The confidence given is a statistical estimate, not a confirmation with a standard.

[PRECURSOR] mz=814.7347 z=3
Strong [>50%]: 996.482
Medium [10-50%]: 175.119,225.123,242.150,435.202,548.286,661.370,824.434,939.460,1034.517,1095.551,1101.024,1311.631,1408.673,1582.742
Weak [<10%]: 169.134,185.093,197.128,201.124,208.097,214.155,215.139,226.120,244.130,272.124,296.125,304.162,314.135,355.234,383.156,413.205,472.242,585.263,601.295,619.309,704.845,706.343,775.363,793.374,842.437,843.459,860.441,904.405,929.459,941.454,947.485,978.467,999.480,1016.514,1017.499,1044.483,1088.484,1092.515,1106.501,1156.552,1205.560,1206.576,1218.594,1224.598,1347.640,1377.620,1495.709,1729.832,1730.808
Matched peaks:
| m/z | ion |
|---|---|
| 175.119 | y1 +R |
| 304.162 | y2 +E |
| 435.202 | y3 +M |
| 548.286 | y4 +L |
| 661.370 | y5 +I |
| 824.434 | y6 +Y |
| 939.460 | y7 +D |
| 996.482 | y8 +G |
| 1095.551 | y9 +V |
| 1224.598 | y10 +E |
| 1311.631 | y11 +S |
| 1408.673 | y12 +P |
| 704.845 | y12++ |
| 1495.709 | y13 +S |
| 1582.742 | y14 +S |
| 929.459 | y16++ +KF |
| 1044.483 | y18++ +N(+0.98)D |
| 1101.024 | y19++ +L |
| 242.150 | b2 +IQ |
| 355.234 | b3 +L |
| 947.485 | b8 |
| 1034.517 | b9 +S |
| 1218.594 | b11 +PS |
| 1347.640 | b12 +E |
| 978.467 | y8-H2O |
| 1206.576 | y10-H2O |
| 1092.515 | y19-NH3++ |
| 225.123 | b2-NH3 |
| 842.437 | b7-H2O |
| 1016.514 | b9-H2O |
| 601.295 | b11-NH3++ |
| 214.155 | a2 |
| 185.093 | int. SP |
| 244.130 | int. DK |
| 272.124 | int. SSP |
| 296.125 | int. PSE-H2O |
| 314.135 | int. PSE |
| 413.205 | int. PSEV |
| 472.242 | int. LN(+0.98)DK |
Best match: IQLN(+0.98)DKFSSPSEVGDYILMER
Match confidence: 0.95
Also possible: none close
Molecular formula: C107H168N26O37S
Precursor error: +1.6 ppm
Share of listed intensity explained: 82%
Bond coverage: 17 of 20
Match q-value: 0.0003
Stretches of unproven order: I1-Q2, N4-D5, K6-F7

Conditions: Sample organism: Maribacter sp. MAR_2009_72. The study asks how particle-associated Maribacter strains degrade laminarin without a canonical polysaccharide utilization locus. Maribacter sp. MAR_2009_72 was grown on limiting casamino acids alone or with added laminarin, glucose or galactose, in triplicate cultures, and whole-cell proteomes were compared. Conditions of this sample: strain: MAR_2009_72 (DSM 29384); material: cells; medium: HaHa_100V with 0.3 g/L casamino acids; treatment: galactose; dose: 2 g/L; time: harvest at OD600 0.25. Protease for the digest: trypsin. Mass spectrometer Q Exactive HF, fragmentation HCD.